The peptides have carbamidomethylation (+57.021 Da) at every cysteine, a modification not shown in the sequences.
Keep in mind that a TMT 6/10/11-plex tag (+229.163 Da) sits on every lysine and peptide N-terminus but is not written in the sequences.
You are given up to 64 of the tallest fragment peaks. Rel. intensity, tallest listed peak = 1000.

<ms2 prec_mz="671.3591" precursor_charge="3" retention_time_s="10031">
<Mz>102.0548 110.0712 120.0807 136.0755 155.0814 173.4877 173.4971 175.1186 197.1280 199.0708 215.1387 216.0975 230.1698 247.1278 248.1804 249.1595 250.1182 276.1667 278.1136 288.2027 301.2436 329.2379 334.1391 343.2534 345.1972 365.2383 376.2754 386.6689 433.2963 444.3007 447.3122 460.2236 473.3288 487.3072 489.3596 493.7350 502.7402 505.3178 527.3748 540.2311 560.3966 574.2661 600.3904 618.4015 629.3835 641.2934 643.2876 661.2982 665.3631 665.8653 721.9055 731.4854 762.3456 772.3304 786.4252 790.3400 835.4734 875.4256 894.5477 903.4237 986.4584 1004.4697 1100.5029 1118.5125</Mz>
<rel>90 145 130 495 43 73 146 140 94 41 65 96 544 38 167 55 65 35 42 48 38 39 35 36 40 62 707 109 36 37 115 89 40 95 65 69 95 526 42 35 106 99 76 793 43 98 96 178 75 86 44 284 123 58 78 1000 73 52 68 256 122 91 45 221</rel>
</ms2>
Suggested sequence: DDGGSEITNYILEK, 0.50 / DDGGSEITNYIIEK, 0.50
The I/L forms fit the peaks equally well.
Peak labels (top candidate): imm. E 102.05, imm. Y 136.08, int(IT-H2O) 197.13, int(IT) 215.14, int(TN) 216.10, intact tag 230.17, int(NY-CO) 250.12, int(NY) 278.11, b1 345.20, y1 376.28, b2 460.22, y2-H2O 487.31, y2 505.32, b4 574.27, y3-H2O 600.39, y3 618.40, b5-H2O 643.29, b5 661.30, y4 731.49, a6 762.35, b6-H2O 772.33, b6 790.34, a7 875.43, y5 894.55, b7 903.42, b8-H2O 986.46, b8 1004.47, b9-H2O 1100.50, b9 1118.51

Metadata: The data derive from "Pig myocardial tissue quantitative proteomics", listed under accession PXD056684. The sample is from Sus scrofa domesticus. Sample conditions: strain: Large White; material: myocardial tissue. Peptides were produced with trypsin as the protease. Spectra were acquired by HCD fragmentation; the instrument was Orbitrap Fusion.